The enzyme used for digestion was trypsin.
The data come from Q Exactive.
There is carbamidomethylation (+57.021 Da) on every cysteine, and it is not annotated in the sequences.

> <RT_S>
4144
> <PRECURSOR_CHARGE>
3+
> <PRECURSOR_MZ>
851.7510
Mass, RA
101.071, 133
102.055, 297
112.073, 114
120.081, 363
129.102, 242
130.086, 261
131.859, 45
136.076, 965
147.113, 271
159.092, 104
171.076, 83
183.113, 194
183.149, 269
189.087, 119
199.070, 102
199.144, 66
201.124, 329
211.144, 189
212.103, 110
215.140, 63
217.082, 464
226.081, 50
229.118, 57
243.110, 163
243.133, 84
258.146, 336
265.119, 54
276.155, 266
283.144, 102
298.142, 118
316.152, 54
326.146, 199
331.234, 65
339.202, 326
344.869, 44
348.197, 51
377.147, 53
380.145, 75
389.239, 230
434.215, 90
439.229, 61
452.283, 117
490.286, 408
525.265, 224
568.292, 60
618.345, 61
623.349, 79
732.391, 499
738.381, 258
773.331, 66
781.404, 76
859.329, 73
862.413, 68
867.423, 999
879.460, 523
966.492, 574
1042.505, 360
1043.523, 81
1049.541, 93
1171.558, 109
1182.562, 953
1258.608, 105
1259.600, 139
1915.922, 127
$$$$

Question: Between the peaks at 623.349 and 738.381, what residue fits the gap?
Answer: Gap: 115.032 | Match: aspartate (D) | Residue mass: 115.027

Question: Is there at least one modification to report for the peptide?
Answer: Modifications to report: none.

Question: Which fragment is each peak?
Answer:
| m/z | ion |
|---|---|
| 101.07 | immonium Q |
| 102.06 | immonium E |
| 120.08 | immonium F |
| 129.10 | y_1-H2O |
| 130.09 | y_1-NH3 |
| 136.08 | immonium Y |
| 147.11 | y_1 |
| 183.11 | int VT-H2O |
| 183.15 | a_2 |
| 189.09 | int TD-CO |
| 199.07 | int TD-H2O |
| 201.12 | int VT |
| 211.14 | b_2 |
| 215.14 | int TI |
| 217.08 | int TD |
| 229.12 | int EV |
| 243.11 | int NQ |
| 243.13 | int IE |
| 258.15 | y_2-H2O |
| 276.16 | y_2 |
| 298.14 | int VTD-H2O |
| 316.15 | int VTD |
| 339.20 | int PLQ |
| 380.15 | int SEY |
| 389.24 | y_3 |
| 452.28 | b_4 |
| 490.29 | y_4 |
| 618.35 | y_5 |
| 623.35 | b_6 |
| 732.39 | y_6 |
| 738.38 | b_7 |
| 867.42 | b_8 |
| 879.46 | y_7 |
| 966.49 | b_9 |
| 1042.51 | y_8 |
| 1049.54 | b_10-H2O |
| 1171.56 | y_9 |
| 1182.56 | b_11 |
| 1258.61 | y_10 |
| 1259.60 | y_10 13C |

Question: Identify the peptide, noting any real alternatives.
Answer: LPLQGNDEVTDLSEYFNQTIEK, 0.98